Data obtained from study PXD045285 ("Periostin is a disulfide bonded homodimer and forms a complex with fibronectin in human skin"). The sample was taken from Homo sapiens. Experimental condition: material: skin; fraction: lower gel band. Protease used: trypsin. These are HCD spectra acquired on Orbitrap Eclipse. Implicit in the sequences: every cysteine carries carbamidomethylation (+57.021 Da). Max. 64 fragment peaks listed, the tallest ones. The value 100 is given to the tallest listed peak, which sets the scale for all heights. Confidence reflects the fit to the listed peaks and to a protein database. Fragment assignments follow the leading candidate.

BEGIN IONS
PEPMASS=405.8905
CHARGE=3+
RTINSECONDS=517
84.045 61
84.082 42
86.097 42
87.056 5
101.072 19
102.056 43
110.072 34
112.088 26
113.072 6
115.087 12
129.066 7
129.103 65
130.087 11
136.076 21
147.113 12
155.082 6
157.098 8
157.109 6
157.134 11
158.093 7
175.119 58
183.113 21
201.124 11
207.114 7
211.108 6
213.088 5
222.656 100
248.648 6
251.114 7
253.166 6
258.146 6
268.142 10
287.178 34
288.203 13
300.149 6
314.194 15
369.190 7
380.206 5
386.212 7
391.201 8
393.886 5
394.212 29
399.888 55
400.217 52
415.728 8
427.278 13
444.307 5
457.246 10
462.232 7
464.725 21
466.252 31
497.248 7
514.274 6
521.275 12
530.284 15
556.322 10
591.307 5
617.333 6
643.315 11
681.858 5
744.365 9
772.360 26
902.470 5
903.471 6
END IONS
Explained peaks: y3^2 = 222.656 | Imm-E-H2O = 84.045 | y1 = 175.119 | p-H2O^3 = 399.888 | p-NH3^3 = 400.217 | Imm-E = 102.056 | Imm-L/I = 86.097 | y4^2 = 287.178 | y7^2 = 466.252 | Imm-R-NH3 = 112.088 | b6 = 772.360 | a1 = 101.072 | y2-NH3 = 314.194 | y3-NH3 = 427.278 | b8^2 = 521.275 | b5 = 643.315 | b2-NH3 = 268.142 | y7-H2O^2 = 457.246 | y4-NH3 = 556.322 | a6 = 744.365 | y6^2 = 415.728 | y1-NH3 = 158.093 | b3 = 386.212 | b4-NH3 = 497.248 | b3-NH3 = 369.190 | b4 = 514.274 | y1-H2O = 157.109 | y3 = 444.307
Putative IDs:
  QRTQEELRR	confident, 99%
Modifications: none
Elemental formula: C48H86N20O17
Calculated mass: 1214.6480 Da
Precursor mass error: +1.4 ppm
Share of listed intensity explained: 60%
Cleavages seen: 6 of 8
Protein match: Desmoplakin (DSP, P15924)
Species: Homo sapiens
Measured neutral mass: 1214.650 Da
Residues the ladder does not order: Q1-R2, L7-R8